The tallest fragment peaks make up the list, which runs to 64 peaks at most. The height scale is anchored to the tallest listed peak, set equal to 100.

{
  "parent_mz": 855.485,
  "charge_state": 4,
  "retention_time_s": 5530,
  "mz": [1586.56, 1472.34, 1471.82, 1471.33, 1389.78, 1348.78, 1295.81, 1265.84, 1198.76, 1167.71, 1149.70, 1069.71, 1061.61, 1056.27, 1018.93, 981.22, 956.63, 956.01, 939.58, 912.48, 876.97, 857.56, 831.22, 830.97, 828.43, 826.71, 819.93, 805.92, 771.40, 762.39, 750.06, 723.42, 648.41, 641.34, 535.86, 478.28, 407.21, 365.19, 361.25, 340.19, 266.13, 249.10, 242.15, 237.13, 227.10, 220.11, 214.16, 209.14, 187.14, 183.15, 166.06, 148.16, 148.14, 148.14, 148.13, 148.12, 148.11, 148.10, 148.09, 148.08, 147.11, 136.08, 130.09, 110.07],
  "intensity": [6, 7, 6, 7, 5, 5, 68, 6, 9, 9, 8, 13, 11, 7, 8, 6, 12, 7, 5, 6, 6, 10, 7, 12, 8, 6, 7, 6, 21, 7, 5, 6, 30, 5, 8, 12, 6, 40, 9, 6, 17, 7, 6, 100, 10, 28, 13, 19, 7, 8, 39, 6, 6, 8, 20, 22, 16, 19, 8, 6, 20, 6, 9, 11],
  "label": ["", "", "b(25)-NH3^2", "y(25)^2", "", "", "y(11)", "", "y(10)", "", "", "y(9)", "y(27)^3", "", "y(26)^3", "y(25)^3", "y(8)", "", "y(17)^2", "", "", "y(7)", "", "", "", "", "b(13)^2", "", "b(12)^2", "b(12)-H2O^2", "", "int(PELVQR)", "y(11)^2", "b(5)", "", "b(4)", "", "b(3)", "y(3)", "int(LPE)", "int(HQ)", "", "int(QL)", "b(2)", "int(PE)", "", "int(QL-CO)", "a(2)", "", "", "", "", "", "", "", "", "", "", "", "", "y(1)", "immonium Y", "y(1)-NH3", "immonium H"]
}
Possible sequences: {"VHQLYETIQRWSPIASTLPELVQRLVTIK": "highly likely, 90%"}
Modifications: none | Chemical formula: C157H256N42O43 | Calculated mass: 3417.9136 Da | Bond coverage: 13 of 28 | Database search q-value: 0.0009 | Source protein: Dynactin subunit 2 (DCTN2, Q13561) | Residues: 309-337 | Species: Homo sapiens | Observed mass: 3417.911 Da

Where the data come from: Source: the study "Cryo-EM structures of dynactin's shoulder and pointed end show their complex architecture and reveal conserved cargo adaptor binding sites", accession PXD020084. This sample is of Homo sapiens origin. The sample: run type: fraction series; material: purified dynactin complex from brain; treatment: BS3 crosslinking; dose: 1.5 mM BS3; time: 2 hours crosslinking at 4 °C; extract: strong cation exchange crosslink enrichment; fraction: SCX fractions 20-21. The protease here was trypsin. Measured on Orbitrap Fusion Lumos.